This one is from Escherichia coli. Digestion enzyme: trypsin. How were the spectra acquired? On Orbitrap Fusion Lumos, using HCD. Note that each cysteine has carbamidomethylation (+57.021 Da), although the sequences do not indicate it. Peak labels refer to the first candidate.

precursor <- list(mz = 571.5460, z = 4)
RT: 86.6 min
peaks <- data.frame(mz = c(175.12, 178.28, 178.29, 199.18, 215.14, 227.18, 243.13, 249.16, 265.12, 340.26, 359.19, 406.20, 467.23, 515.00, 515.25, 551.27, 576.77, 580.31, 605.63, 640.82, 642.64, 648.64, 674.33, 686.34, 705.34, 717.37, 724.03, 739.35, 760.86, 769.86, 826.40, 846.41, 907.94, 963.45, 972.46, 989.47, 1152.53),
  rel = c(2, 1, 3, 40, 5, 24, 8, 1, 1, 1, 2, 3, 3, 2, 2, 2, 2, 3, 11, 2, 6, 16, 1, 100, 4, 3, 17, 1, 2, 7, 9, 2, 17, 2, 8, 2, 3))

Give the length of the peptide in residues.
Its length is 17 residues.

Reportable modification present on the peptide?
Yes. To be listed: methylation on E11.

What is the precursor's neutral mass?
Mass (neutral) 2282.155 Da, computed as (m/z − 1.00728) × 4.

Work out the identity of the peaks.
mz,ion
175.12,y1
199.18,a2
215.14,int LE-CO
227.18,b2
243.13,int LE
340.26,b3
359.19,y5^2+
406.20,int LEY
467.23,y3
515.00,y15^4+
515.25,y15^4+ iso1
551.27,y12^3+
576.77,y8^2+
580.31,y4
605.63,y13^3+
640.82,y9^2+
648.64,y14^3+
686.34,y15^3+
705.34,y10^2+
717.37,y5
724.03,y16^3+
760.86,y11-H2O^2+
769.86,y11^2+
826.40,y12^2+
846.41,y6
907.94,y13^2+
963.45,y14-H2O^2+
972.46,y14^2+
989.47,y7
1152.53,y8

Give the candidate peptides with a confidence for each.
LLLEYLEEKYE[Methyl]EHLYER
ID confidence: 0.85
Competing matches: LLLEYLEEKYEE[Methyl]HLYER - 0.05
Same sequence; the site is what is uncertain.